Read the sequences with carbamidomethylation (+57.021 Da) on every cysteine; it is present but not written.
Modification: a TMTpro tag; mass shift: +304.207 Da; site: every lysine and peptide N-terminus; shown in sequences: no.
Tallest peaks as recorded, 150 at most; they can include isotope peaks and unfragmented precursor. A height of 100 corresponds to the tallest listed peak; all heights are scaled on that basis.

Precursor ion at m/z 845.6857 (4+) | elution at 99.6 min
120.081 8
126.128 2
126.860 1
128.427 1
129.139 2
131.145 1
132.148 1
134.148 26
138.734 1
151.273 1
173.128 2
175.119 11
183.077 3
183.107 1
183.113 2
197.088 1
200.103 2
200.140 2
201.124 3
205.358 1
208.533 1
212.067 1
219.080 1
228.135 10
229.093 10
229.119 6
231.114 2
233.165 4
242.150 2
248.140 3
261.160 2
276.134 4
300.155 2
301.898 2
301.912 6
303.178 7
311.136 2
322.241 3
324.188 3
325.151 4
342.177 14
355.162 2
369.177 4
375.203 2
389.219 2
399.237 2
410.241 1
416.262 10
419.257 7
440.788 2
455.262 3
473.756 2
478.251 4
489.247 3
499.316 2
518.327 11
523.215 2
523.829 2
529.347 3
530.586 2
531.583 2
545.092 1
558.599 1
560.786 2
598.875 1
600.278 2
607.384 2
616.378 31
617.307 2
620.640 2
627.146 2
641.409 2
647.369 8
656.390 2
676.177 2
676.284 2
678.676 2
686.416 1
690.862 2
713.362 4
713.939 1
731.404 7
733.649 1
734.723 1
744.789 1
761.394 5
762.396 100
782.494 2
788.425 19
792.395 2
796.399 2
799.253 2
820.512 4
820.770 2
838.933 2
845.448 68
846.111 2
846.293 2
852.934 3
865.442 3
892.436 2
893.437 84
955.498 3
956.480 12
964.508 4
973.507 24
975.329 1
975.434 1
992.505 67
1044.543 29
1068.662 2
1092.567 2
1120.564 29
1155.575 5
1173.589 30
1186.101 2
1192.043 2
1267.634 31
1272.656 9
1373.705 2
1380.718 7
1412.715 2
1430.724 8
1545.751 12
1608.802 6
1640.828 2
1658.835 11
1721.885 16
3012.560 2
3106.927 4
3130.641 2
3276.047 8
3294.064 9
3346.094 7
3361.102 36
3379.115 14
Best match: NVEDMVQFINNILDGTVEAQGGDSILQR (confidence 99%)
Calculated mass: 3378.7050 Da
Precursor mass error: +2.6 ppm
Intensity explained: 73%
Bond coverage: 25 of 27
Order taken from the database: Q20-G21
Fragment ions:
  175.12 y1
  303.18 y2
  416.26 y3
  529.35 y4
  616.38 y5
  731.40 y6
  788.43 y7
  973.51 y9
  1044.54 y10
  1173.59 y11
  1272.66 y12
  1373.71 y13
  1430.72 y14
  1545.75 y15
  1658.84 y16
  419.26 b1
  518.33 b2
  647.37 b3
  762.40 b4
  893.44 b5
  992.51 b6
  1120.56 b7
  1267.63 b8
  1380.72 b9
  1608.80 b11
  1721.89 b12
  399.24 y3-17
  955.50 y9-18
  956.48 y9-17
  478.25 y9-18^2+
  1155.58 y11-18
  1412.72 y14-18
  1640.83 y16-18
  1186.10 y22-17^2+
  865.44 a5
  964.51 a6
  1092.57 a7
  173.13 internal TV-28
  183.11 internal TV-18
  200.10 internal AQ
  200.14 internal VQ-28
  201.12 internal TV
  228.14 internal VQ
  229.09 internal NN
  229.12 internal VE
  231.11 internal MV
  233.17 internal FI-28
  242.15 internal LQ
  248.14 internal QF-28
  261.16 internal FI
  276.13 internal QF
  300.16 internal VEA
  342.18 internal INN
  375.20 internal VQF
  389.22 internal QFI
  455.26 internal INNI
  489.25 internal FINN
  120.08 immonium F
  126.13 reporter ion
  129.14 reporter ion
  131.15 reporter ion
  132.15 reporter ion
  134.15 reporter ion

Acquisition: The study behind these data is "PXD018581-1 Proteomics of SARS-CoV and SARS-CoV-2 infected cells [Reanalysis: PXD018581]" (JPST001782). Recorded for this sample: organism: Homo sapiens; strain: H1299; material: cells. Peptides were produced with trypsin as the protease. Tandem mass spectra were obtained on Q Exactive HF-X.